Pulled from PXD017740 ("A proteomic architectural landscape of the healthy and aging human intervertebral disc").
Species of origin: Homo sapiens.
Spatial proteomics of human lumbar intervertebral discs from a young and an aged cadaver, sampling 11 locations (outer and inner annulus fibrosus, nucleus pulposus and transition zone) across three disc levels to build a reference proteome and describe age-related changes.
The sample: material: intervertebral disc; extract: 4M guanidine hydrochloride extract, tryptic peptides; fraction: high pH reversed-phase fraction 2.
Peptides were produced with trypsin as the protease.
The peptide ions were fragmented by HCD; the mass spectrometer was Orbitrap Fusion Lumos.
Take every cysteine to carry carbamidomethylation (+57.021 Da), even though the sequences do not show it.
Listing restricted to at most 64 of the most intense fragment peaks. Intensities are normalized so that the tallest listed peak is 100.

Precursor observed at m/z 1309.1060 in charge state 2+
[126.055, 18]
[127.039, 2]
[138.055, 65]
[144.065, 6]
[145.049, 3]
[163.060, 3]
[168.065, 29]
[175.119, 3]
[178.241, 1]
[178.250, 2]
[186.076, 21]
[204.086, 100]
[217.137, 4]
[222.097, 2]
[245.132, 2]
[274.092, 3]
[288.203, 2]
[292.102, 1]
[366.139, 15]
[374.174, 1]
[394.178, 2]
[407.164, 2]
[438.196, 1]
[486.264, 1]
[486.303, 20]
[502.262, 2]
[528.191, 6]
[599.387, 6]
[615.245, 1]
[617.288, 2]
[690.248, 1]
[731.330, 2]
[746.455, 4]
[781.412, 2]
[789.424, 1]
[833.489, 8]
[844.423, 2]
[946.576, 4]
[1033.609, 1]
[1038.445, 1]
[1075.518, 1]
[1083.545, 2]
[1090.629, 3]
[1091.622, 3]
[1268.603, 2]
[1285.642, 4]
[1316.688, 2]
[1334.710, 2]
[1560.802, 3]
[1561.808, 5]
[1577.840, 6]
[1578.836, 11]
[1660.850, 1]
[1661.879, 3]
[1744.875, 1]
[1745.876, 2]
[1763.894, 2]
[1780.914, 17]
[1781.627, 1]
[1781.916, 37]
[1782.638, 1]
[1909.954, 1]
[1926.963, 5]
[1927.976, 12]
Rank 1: MIENGSLSFLPTLR carrying about 1038 Da of N-glycan of unsettled composition, taking the precursor as the M+1 isotope peak (confidence 90%)
Fragment annotation: 204.086: ox HexNAc | 138.055: ox HexNAc fragment | 1781.916: Y1 isotope | 168.065: ox HexNAc-2H2O | 186.076: ox HexNAc-H2O | 486.303: y4 | 1780.914: Y1 | 366.139: ox HexHexNAc | 1578.836: Y0 isotope | 833.489: y7 | 1577.840: Y0 | 599.387: y5 | 144.065: ox HexNAc fragment | 528.191: ox Hex2HexNAc | 1926.963: Y1+Fuc | 217.137: a2 | 746.455: y6 | 946.576: y8 | 175.119: y1 | 1090.629: y10 | 245.132: b2 | 1316.688: y12-NH3 | 288.203: y2 | 1033.609: y9 | 374.174: b3 | 789.424: Y0++ | 1075.518: b10-NH3 | 615.245: b6-NH3